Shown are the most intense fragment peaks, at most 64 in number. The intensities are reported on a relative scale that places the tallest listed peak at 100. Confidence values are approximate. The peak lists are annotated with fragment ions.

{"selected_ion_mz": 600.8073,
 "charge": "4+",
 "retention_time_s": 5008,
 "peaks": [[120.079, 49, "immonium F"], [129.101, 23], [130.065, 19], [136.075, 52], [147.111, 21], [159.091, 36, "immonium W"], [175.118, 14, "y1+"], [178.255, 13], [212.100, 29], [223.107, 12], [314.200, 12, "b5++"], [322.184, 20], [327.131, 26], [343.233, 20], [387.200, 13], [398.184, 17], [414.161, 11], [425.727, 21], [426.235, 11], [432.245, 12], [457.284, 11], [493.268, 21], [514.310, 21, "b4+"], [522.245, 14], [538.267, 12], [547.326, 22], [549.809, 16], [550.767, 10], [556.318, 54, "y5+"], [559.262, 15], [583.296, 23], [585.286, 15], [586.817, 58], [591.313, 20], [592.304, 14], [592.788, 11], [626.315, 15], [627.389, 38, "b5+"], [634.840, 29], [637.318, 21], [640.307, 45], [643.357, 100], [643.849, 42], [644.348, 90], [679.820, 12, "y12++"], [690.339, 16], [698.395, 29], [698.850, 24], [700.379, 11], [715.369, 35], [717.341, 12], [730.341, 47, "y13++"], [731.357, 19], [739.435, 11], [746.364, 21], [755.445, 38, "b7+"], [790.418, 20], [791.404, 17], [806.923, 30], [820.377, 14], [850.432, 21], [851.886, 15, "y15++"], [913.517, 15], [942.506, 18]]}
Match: IRPFLAGWTNM[+15.9949]SHM[+15.9949]GLPQGVR - 0.90
Formula: C106H166N32O28S2 | Calculated mass: 2399.1991 Da | Precursor mass error: +0.4 ppm | Matched intensity: 21% | Cleavages seen: 8 of 20 | Order not shown by the fragments: I1-F4, N10-L16, P17-V20

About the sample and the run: Recorded for this sample: organism: Saccharomyces cerevisiae. Digestion protease: trypsin. Precursor fragmentation: HCD.